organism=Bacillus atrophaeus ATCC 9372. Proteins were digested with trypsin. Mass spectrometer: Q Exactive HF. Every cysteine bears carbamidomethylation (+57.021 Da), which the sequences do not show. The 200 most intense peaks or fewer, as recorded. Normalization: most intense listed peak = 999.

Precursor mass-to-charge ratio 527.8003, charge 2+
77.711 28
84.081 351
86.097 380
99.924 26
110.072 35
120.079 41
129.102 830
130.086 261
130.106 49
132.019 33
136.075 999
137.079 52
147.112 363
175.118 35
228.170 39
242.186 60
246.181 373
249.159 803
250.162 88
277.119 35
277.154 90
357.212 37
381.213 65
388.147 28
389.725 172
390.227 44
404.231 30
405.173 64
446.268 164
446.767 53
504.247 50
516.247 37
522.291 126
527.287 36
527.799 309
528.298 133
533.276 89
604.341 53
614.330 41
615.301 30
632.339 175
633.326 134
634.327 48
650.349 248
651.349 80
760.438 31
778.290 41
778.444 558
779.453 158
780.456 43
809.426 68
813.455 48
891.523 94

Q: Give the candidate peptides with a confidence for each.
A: {"YLKQFEVK": "confident, 99%"}

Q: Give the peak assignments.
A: 84.081 (imm(K-NH3)), 86.097 (imm(L/I)), 120.079 (imm(F)), 129.102 (y1-H2O), 130.086 (y1-NH3), 130.106 (y1-H2O+i), 136.075 (imm(Y)), 137.079 (imm(Y)+i), 147.112 (y1), 228.170 (y2-H2O), 242.186 (internal-LK), 246.181 (y2), 249.159 (a2), 250.162 (a2+i), 277.119 (internal-FE), 277.154 (b2), 357.212 (y3-H2O), 381.213 (y6-NH3^2), 389.725 (y6^2), 390.227 (y6^2+i), 404.231 (internal-KQF), 405.173 (internal-QFE), 446.268 (y7^2), 446.767 (y7^2+i), 504.247 (internal-QFEV), 522.291 (y4), 527.799 (prec^2), 528.298 (prec^2+i), 632.339 (y5-H2O), 633.326 (y5-NH3), 634.327 (y5-NH3+i), 650.349 (y5), 651.349 (y5+i), 760.438 (y6-H2O), 778.444 (y6), 779.453 (y6+i), 780.456 (y6+2i), 891.523 (y7)

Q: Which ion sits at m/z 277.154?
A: You are looking at b2 at m/z 277.154, which corresponds to the first 2 residues (YL), charge 1+.

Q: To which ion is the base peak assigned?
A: It is imm(Y) at m/z 136.075: the immonium ion of tyrosine.